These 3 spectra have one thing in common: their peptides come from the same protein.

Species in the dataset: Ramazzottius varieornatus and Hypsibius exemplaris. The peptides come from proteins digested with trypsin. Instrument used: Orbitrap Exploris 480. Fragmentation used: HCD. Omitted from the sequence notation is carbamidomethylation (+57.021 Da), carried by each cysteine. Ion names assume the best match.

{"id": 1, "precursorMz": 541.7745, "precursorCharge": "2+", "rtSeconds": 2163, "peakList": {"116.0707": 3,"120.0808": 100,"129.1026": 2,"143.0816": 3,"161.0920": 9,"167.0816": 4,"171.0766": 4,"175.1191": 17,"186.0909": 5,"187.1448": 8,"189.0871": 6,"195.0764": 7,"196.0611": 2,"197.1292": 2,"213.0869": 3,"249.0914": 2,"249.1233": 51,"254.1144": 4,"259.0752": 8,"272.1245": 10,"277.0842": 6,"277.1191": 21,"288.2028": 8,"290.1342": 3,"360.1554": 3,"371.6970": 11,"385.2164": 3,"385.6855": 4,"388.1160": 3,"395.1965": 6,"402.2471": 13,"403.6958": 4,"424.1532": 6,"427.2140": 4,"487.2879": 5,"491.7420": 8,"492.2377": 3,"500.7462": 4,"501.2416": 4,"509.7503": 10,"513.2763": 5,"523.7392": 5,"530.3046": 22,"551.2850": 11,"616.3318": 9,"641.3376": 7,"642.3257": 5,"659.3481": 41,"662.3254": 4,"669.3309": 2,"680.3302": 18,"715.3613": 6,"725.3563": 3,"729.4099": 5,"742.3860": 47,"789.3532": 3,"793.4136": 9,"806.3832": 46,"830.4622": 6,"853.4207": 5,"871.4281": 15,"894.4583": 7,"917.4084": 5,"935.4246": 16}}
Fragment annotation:
| m/z | ion |
|---|---|
| 395.20 | y3+ |
| 551.29 | y5+ |
| 680.33 | y6+ |
| 793.41 | y7+ |
| 894.46 | y8+ |
| 189.09 | b2+ |
| 290.13 | b3+ |
| 129.10 | y1-H2O+ |
| 277.12 | y2-NH3+ |
| 487.29 | y5-CH4SO+ |
| 616.33 | y6-CH4SO+ |
| 662.33 | y6-H2O+ |
| 729.41 | y7-CH4SO+ |
| 830.46 | y8-CH4SO+ |
| 171.08 | b2-H2O+ |
| 272.12 | b3-H2O+ |
| 161.09 | a2+ |
Peptide call: TSTIEGVTM(+15.99)K (secure)

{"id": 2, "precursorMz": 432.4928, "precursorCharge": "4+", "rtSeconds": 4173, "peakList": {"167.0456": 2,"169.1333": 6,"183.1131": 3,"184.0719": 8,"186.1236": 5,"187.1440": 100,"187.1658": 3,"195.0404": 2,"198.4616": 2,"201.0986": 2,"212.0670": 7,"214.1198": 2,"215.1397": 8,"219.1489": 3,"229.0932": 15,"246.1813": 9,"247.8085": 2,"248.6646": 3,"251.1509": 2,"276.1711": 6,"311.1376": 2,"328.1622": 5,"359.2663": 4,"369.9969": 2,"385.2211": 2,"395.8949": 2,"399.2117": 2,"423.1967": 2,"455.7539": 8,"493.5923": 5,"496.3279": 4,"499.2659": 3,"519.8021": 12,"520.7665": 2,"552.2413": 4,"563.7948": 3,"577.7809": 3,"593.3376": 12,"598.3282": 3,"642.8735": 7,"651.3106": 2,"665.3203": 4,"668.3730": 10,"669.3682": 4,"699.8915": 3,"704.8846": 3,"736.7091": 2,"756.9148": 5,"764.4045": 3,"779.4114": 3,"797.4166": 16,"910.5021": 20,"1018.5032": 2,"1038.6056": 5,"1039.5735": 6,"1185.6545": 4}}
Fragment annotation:
| m/z | ion |
|---|---|
| 246.18 | y2+ |
| 359.27 | y3+ |
| 496.33 | y4+ |
| 248.66 | y4++ |
| 668.37 | y6+ |
| 797.42 | y7+ |
| 399.21 | y7++ |
| 910.50 | y8+ |
| 455.75 | y8++ |
| 1038.61 | y9+ |
| 519.80 | y9++ |
| 1185.65 | y10+ |
| 593.34 | y10++ |
| 395.89 | y10+++ |
| 642.87 | y11++ |
| 699.89 | y12++ |
| 756.91 | y13++ |
| 215.14 | b2+ |
| 779.41 | y7-H2O+ |
| 187.14 | a2+ |
| 186.12 | int. NV-CO |
| 201.10 | int. NN-CO |
| 214.12 | int. NV |
| 229.09 | int. NN |
| 251.15 | int. HL |
| 276.17 | int. FK |
| 328.16 | int. NNV |
| 423.20 | int. GDHL |
Peptide call: TINNVFKLEGDHLVK (secure)

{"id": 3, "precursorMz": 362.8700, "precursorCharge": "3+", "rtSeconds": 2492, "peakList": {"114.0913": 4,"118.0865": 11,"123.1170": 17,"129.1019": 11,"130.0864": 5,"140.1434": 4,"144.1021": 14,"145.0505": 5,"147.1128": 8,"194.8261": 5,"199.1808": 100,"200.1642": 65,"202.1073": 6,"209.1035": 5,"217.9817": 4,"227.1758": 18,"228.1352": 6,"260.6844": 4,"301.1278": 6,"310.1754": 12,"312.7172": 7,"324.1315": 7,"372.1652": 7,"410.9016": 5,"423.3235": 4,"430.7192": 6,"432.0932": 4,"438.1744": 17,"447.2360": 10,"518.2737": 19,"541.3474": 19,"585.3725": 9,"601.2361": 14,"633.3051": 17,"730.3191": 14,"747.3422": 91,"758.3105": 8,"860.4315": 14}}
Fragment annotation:
| m/z | ion |
|---|---|
| 147.11 | y1+ |
| 310.18 | y2+ |
| 447.24 | y3+ |
| 518.27 | y4+ |
| 633.31 | y5+ |
| 747.34 | y6+ |
| 860.43 | y7+ |
| 430.72 | y7++ |
| 227.18 | b2+ |
| 129.10 | y1-H2O+ |
| 130.09 | y1-NH3+ |
| 730.32 | y6-NH3+ |
| 199.18 | a2+ |
| 209.10 | int. AH |
| 228.14 | int. IN |
| 301.13 | int. HY |
| 324.13 | int. DAH |
| 372.17 | int. AHY |
| 438.17 | int. NDAH |
Peptide call: IIINDAHYK (secure)

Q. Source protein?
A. Secretory-abundant heat soluble protein 2 (SAHS2, J7MAN2, Ramazzottius varieornatus).

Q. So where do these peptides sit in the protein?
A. IIINDAHYK (87-95), TINNVFKLEGDHLVK (143-157), TSTIEGVTMK (158-167).

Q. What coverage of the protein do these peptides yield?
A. Coverage 20% (34/174 residues).